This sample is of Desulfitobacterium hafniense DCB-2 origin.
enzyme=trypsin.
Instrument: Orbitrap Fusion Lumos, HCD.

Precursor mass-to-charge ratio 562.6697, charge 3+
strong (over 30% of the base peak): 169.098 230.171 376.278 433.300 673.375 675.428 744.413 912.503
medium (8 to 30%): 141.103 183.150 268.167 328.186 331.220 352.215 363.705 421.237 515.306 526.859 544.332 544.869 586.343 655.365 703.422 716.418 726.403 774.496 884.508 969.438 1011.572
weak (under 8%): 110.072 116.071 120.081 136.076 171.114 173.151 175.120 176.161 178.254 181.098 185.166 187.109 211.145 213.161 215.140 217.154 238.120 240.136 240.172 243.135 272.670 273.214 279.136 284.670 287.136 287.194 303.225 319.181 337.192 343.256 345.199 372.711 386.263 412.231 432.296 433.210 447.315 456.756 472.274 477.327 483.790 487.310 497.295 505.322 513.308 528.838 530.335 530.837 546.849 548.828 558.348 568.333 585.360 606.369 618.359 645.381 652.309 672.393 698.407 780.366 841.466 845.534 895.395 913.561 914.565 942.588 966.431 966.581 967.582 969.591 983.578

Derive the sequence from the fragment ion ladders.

The precursor sits at m/z 562.6697 with charge 3+, so the neutral mass is 1684.987 Da.

The y-ion series, read from the C-terminus, with a start of 19.018 (water plus a proton):
y1 376.278: +357.260 = K(+229.16)
y2 433.300: +57.022 = G
y4 675.428: +242.128 = possibly E + L/I
y5 774.496: +99.068 = V
y6 845.534: +71.038 = A
y7 942.588: +97.054 = P
The last y ion falls 743.41 short of MH+, which corresponds to a stretch of undetermined residues

The b ions, taken from the N-terminus, build up from a proton (1.007):
b1 331.220: +330.213 = T with the terminal +229.16
b3 515.306: +184.086 = possibly P + S
b4 586.343: +71.037 = A
b5 673.375: +87.032 = S
b6 744.413: +71.038 = A
b7 841.466: +97.053 = P
b8 912.503: +71.037 = A
b9 1011.572: +99.069 = V

So far the sequence reads (+229.16)-T(184.086 Da)ASAPAV(242.128 Da)GK(+229.16), with masses in place of the unread parts.

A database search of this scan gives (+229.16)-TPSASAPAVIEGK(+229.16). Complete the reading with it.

PS accounts for the 184.086 gap (calc. 184.085).
IE accounts for the 242.128 gap (calc. 242.127).
Peptide mass: 1684.977 Da (calculated).

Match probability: 99%
Explained peaks:
internal AP-CO	141.103
internal AP	169.098
internal AV	171.114
internal VI-CO	185.166
internal VI	213.161
internal IE-CO	215.140
y(2)++	217.154
cleaved tag	230.171
internal APA	240.136
internal IE	243.135
internal PAV	268.167
y(3)-H2O++	272.670
a(1)	303.225
b(1)	331.220
y(1)	376.278
y(2)	433.300
a(3)	487.310
b(3)-H2O	497.295
b(3)	515.306
y(3)-H2O	544.332
a(4)	558.348
b(4)-H2O	568.333
b(4)	586.343
a(5)	645.381
b(5)-H2O	655.365
b(5)	673.375
y(4)	675.428
a(6)	716.418
b(6)-H2O	726.403
b(6)	744.413
y(5)	774.496
b(7)	841.466
y(6)	845.534
a(8)	884.508
b(8)	912.503
y(7)	942.588
a(9)	983.578
b(9)	1011.572